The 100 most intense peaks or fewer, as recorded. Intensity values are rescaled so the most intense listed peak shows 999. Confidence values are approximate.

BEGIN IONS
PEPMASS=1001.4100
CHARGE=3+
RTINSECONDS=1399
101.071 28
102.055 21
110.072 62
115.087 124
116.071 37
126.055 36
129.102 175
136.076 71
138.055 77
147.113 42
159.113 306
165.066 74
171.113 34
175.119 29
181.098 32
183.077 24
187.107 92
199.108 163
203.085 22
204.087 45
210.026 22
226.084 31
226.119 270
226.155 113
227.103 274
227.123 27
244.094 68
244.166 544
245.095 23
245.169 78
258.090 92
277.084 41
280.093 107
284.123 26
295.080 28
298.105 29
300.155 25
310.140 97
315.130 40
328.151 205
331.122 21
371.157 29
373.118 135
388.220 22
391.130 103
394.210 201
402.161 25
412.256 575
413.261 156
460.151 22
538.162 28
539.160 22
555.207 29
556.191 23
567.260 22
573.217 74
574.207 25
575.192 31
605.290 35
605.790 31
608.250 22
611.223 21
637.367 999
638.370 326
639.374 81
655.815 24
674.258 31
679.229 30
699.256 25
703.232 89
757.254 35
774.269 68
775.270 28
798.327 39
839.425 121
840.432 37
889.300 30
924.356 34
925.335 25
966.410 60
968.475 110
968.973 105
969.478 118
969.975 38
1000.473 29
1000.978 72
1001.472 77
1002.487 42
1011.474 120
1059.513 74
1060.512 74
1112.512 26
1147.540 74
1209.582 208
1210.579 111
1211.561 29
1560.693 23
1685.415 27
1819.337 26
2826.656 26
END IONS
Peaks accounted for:
Imm-Q	101.07
Imm-E	102.06
y1-H2O	129.10
y1	147.11
a2	159.11
int. TP-CO	171.11
int. TP-H2O	181.10
b2	187.11
int. TP	199.11
int. NE-H2O	226.08
int. PQ	226.12
y2-H2O	226.16
int. PE	227.10
int. PQ 13C	227.12
int. NE	244.09
y2	244.17
int. NE 13C	245.10
y2 13C	245.17
int. PC[Carbamidomethyl]	258.09
int. TPT	300.16
int. PET-H2O	310.14
int. NEA	315.13
int. PET	328.15
int. SNE	331.12
int. PTGD	371.16
int. PC[Carbamidomethyl]D	373.12
int. PQPA	394.21
int. SNEA	402.16
y4	412.26
y4 13C	413.26
int. PC[Carbamidomethyl]DS	460.15
int. PTGDSD	573.22
y12^2	605.29
y12^2 13C	605.79
y6	637.37
y6 13C	638.37
y6 13C2	639.37
y13^2	655.82
int. PC[Carbamidomethyl]DSNE	703.23
y8	839.43
y8 13C	840.43
y10	1011.47
y11	1112.51
y12	1209.58
y12 13C	1210.58
Match: SVPC[Carbamidomethyl]DSNEAN[Deamidated]EMMPETPTGDSDPQPAPK
Match probability: 45%
Also possible: SVPC[Carbamidomethyl]DSN[Deamidated]EANEMMPETPTGDSDPQPAPK (prob. 40%); SVPC[Carbamidomethyl]DSNEANEMMPETPTGDSDPQPAPK picked at isotope +1 (prob. 5%)
From protein: Sperm protein associated with the nucleus on the X chromosome A (SPANXA1, Q9NS26)
Neutral mass: 3001.208 Da

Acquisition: The analysed material came from Homo sapiens. Conditions of this sample: material: ejaculated spermatozoa. The protease used was trypsin. The peptide ions were fragmented by HCD.